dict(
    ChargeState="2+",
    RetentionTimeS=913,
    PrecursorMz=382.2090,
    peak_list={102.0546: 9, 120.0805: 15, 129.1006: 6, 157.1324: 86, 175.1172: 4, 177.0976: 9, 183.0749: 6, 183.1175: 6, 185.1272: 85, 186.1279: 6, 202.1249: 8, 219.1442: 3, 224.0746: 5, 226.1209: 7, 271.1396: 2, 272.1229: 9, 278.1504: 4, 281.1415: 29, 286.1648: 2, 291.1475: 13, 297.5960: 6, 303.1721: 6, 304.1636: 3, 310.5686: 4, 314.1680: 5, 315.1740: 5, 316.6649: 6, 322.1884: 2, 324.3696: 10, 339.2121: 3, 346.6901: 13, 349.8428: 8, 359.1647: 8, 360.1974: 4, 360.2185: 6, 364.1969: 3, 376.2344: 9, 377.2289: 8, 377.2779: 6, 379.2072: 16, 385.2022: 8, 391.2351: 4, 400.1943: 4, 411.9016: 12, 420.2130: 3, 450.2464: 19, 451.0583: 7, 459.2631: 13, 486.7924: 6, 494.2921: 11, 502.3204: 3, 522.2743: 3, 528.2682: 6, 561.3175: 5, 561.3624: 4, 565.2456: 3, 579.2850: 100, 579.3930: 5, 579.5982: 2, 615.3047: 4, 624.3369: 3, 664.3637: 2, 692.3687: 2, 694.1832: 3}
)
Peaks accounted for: [(102.0546, "immonium E"), (120.0805, "immonium F"), (157.1324, "a2+"), (175.1172, "y1+"), (185.1272, "b2+"), (281.1415, "y5-H2O++"), (314.1680, "b3+"), (322.1884, "y2+"), (346.6901, "y6++"), (379.2072, "y3+"), (385.2022, "b4+"), (450.2464, "y4+"), (579.2850, "y5+"), (692.3687, "y6+")]
Likeliest peptide: AIEAGFR
Estimated confidence: high
Modified residues: none
Chemical formula: C34H54N10O10
Calculated mass: 762.4024 Da
Explained intensity: 58%
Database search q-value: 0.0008
Neutral mass: 762.403 Da
Termini: one end was not made by the enzyme
Stretches of unproven order: none

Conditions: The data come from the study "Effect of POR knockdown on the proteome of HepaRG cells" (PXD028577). Sample species: Homo sapiens. Sample conditions: strain: HepaRG; material: differentiated HepaRG cells. Digestion was done with trypsin. Instrument | 6550 iFunnel Q-TOF LC/MS.